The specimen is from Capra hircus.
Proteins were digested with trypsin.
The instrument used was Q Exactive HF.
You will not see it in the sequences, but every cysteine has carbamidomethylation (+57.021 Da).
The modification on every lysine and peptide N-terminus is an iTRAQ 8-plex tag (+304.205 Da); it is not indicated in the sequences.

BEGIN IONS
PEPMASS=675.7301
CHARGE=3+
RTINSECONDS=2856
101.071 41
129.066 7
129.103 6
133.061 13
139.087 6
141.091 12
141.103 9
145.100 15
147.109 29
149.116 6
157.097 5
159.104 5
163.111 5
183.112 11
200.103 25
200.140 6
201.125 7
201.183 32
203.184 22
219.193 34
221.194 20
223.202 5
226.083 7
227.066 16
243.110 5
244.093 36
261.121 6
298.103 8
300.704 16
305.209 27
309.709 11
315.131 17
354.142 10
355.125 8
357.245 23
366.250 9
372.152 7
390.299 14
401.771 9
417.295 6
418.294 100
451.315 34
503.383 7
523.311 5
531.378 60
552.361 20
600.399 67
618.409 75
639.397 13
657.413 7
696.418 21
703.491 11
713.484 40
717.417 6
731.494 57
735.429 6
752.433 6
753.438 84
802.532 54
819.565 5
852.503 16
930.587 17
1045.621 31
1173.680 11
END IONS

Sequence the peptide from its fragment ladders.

Precursor: m/z 675.7301; charge: 3+; neutral mass: 2024.168 Da.

The y ions, taken from the C-terminus, build up from water plus a proton (19.018):
y1 451.315: +432.297 = K(+304.21)
y2 552.361: +101.046 = T
y3 639.397: +87.036 = S
y4 696.418: +57.021 = G
y5 753.438: +57.020 = G
y6 852.503: +99.065 = V
Subtract the last y ion from the whole peptide (MH+): 1172.67 = a stretch of undetermined residues

b series, read from the N-terminus, starting from a proton (1.007):
b1 418.294: +417.287 = L/I with the terminal +304.21
b2 531.378: +113.084 = L/I
b3 618.409: +87.031 = S
b4 731.494: +113.085 = L/I
b5 802.532: +71.038 = A
b6 930.587: +128.055 = Q
b7 1045.621: +115.034 = D
b8 1173.680: +128.059 = Q

The peptide ILSLAQDQVGGSTK is the match, with a theoretical mass of 2024.173 Da. Telling L from I takes more than these masses.

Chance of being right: 0.99
Annotated peaks: 101.07 = Imm-Q, 129.10 = internal VG-CO, 157.10 = internal VG, 200.10 = internal AQ, 244.09 = internal QD, 305.21 = intact tag, 315.13 = internal AQD, 372.15 = internal QDQ, 390.30 = a_1, 418.29 = b_1, 451.32 = y_1, 503.38 = a_2, 531.38 = b_2, 552.36 = y_2, 600.40 = b_3-H2O, 618.41 = b_3, 639.40 = y_3, 696.42 = y_4, 713.48 = b_4-H2O, 731.49 = b_4, 735.43 = y_5-H2O, 753.44 = y_5, 802.53 = b_5, 852.50 = y_6, 930.59 = b_6, 1045.62 = b_7, 1173.68 = b_8